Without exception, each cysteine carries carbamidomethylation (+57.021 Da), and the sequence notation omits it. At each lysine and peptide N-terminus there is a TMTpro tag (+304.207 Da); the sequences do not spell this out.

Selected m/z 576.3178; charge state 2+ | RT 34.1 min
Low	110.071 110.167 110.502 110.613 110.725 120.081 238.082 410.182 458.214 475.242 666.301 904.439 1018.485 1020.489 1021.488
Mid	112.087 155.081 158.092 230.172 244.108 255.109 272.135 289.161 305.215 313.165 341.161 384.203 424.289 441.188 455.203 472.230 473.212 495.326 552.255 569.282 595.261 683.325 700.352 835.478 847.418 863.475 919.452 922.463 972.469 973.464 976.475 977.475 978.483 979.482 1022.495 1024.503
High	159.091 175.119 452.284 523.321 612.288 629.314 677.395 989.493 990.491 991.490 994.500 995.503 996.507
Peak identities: 175.119 (y1) | 289.161 (y2) | 475.242 (y3) | 629.314 (y5) | 700.352 (y6) | 452.284 (b1) | 523.321 (b2) | 677.395 (b4) | 863.475 (b5) | 158.092 (y1-NH3) | 272.135 (y2-NH3) | 458.214 (y3-NH3) | 612.288 (y5-NH3) | 683.325 (y6-NH3) | 424.289 (a1) | 495.326 (a2) | 835.478 (a5) | 341.161 (int PGW) | 455.203 (int PGWN) | 112.087 (R-NH3 immonium) | 120.081 (F immonium) | 159.091 (W immonium) | 305.215 (whole tag)
Candidate sequences:
1. FAPGWNR (prob. 99%)
Molecular formula: C48[13C]7H79N13[15N]2O12
Monoisotopic mass: 1150.6208 Da
Bond coverage: 5 of 6
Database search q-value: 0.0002
Order not fixed by the main ion series: P3-G4

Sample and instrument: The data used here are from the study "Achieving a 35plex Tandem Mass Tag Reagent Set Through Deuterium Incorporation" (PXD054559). The origin of the sample is Homo sapiens. Sample conditions: material: cells. Cleaved with trypsin. Fragmentation was done with HCD.